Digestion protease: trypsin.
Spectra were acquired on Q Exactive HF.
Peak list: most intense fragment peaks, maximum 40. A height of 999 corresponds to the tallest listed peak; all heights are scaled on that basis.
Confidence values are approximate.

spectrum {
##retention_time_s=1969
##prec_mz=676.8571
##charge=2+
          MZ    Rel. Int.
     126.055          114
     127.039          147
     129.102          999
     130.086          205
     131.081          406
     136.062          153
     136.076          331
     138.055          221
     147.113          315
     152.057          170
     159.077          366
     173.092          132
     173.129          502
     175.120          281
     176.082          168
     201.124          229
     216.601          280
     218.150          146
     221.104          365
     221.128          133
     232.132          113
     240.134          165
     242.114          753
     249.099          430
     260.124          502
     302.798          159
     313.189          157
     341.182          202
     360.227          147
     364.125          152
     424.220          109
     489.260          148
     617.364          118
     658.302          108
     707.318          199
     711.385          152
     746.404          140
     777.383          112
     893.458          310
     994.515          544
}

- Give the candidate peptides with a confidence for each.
  - SATVTFEKEAAAK (confidence 99%)

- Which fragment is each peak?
  129.102 [y1-H2O], 130.086 [y1-NH3], 131.081 [a2], 147.113 [y1], 159.077 [b2], 173.092 [AT internal], 201.124 [y2-NH3], 218.150 [y2], 232.132 [a3], 242.114 [b3-H2O], 260.124 [b3], 341.182 [b4-H2O], 360.227 [y4], 424.220 [b8-NH3++], 489.260 [y5], 617.364 [y6], 746.404 [y7], 893.458 [y8], 994.515 [y9]

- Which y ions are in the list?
  y1, y2, y4, y5, y6, y7, y8 and y9.

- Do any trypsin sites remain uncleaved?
  Missed cleavage count: 1; located after K8.

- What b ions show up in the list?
  b2 and b3.